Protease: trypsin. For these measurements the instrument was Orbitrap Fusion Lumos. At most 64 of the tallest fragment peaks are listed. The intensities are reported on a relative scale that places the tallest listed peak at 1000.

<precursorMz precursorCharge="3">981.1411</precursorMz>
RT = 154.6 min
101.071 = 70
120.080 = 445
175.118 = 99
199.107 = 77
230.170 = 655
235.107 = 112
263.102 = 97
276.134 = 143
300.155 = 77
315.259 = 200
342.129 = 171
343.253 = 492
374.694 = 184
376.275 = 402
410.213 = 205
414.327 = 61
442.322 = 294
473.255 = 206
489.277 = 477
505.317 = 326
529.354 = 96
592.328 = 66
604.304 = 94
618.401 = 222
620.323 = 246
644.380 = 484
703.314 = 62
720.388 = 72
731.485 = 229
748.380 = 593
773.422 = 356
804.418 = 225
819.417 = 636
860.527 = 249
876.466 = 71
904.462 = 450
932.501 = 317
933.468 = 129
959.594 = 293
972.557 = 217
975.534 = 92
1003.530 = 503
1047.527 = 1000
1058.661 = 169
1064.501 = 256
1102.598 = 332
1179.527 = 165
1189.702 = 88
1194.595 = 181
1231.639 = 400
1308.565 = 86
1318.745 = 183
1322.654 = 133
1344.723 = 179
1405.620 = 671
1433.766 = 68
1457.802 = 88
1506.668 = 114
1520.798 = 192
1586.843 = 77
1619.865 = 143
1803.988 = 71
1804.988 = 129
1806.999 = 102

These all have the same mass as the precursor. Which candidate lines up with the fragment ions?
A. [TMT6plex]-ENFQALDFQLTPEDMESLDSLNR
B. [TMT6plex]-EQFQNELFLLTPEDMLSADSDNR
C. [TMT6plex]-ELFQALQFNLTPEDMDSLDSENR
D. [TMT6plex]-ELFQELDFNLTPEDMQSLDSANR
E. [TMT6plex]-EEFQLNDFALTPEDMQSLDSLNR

Answer: A
Matched b and y ions stand at 19 for A, 1 for B, 1 for C, 2 for D and 5 for E.

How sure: 99%
Peak annotations: 101.071 (Q immonium); 120.080 (F immonium); 175.118 (y1); 199.107 (int. TP); 230.170 (whole tag); 235.107 (int. DF-28); 263.102 (int. DF); 276.134 (int. FQ); 300.155 (int. ALD); 342.129 (int. PED); 473.255 (b2); 489.277 (y4); 592.328 (a3); 604.304 (y5); 620.323 (b3); 703.314 (y12(2+)); 720.388 (a4); 748.380 (b4); 804.418 (y7); 819.417 (b5); 932.501 (b6); 933.468 (y8); 1047.527 (b7); 1064.501 (y9); 1179.527 (y10); 1194.595 (b8); 1308.565 (y11); 1322.654 (b9); 1405.620 (y12); 1506.668 (y13)